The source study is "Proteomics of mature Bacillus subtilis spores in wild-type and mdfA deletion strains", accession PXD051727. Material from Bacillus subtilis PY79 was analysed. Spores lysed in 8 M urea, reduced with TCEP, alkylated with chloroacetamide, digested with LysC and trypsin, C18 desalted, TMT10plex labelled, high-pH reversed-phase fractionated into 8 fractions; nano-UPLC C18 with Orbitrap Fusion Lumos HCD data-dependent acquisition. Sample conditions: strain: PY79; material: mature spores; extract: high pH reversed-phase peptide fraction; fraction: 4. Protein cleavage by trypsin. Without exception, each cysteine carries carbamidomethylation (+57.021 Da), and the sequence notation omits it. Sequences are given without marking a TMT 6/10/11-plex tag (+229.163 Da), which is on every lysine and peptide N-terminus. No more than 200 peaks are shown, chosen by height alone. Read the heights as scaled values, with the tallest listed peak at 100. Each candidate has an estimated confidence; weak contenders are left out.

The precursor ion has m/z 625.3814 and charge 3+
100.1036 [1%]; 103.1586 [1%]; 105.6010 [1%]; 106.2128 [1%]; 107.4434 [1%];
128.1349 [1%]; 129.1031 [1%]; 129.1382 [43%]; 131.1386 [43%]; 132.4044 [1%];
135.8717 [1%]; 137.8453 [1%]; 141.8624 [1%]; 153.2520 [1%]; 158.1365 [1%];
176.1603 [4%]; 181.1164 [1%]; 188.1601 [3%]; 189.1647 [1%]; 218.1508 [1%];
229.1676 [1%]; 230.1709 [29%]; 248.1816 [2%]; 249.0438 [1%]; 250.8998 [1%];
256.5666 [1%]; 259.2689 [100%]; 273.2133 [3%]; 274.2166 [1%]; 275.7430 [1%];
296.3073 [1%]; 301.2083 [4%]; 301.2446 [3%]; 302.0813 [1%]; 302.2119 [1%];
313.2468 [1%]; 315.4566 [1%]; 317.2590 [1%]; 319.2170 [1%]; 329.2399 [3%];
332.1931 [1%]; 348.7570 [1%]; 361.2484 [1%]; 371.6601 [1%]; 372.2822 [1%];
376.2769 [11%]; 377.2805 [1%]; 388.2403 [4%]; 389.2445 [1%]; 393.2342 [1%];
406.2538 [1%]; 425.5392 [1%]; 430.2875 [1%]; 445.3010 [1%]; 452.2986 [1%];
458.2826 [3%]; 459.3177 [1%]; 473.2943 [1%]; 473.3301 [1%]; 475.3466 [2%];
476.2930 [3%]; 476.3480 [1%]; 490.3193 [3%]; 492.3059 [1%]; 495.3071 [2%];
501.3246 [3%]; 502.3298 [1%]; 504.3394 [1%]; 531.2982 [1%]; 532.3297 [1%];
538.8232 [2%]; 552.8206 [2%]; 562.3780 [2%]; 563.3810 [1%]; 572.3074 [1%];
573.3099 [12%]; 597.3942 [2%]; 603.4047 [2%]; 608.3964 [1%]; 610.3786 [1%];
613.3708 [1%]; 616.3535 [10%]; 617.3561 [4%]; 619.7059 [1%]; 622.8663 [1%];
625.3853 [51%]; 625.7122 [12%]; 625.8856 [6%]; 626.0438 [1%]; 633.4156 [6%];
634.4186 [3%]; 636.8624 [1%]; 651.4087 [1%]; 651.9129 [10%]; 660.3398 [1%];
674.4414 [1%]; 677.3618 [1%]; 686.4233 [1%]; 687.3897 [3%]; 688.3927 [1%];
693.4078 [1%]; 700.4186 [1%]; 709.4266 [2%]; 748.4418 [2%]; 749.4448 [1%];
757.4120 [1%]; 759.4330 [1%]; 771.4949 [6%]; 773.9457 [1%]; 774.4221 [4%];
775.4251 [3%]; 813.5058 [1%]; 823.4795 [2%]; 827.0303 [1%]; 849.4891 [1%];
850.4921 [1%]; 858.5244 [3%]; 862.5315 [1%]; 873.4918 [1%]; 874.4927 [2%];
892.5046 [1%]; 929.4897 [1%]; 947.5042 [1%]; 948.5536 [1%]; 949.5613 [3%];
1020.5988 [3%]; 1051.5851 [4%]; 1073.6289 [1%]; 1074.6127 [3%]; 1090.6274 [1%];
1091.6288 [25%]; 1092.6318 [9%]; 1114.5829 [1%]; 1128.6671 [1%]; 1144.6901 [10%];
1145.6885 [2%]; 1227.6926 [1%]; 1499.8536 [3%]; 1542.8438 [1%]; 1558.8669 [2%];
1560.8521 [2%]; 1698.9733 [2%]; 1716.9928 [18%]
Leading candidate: VENSKSPALNK
Probability: 0.90
Modified residues: only the fixed ones
Calculated monoisotopic mass: 1873.1241 Da
Intensity explained: 38%
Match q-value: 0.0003
From protein: Small ribosomal subunit protein uS12 (rpsL, P21472)
Protein's organism: Bacillus subtilis
Neutral mass: 1873.122 Da
Order not shown by the fragments: none
Peak labels: 376.2769 y_1 | 490.3193 y_2 | 603.4047 y_3 | 674.4414 y_4 | 771.4949 y_5 | 858.5244 y_6 | 608.3964 y_7^2 | 651.9129 y_8^2 | 329.2399 b_1 | 458.2826 b_2 | 473.2943 y_2-NH3 | 700.4186 y_9-NH3^2 | 301.2446 a_1 | 430.2875 a_2 | 619.7059 p-NH3^3 | 625.3853 p^3 | 230.1709 cleaved tag | 128.1349 tag reporter | 129.1382 tag reporter | 131.1386 tag reporter | 377.2805 y_1 iso1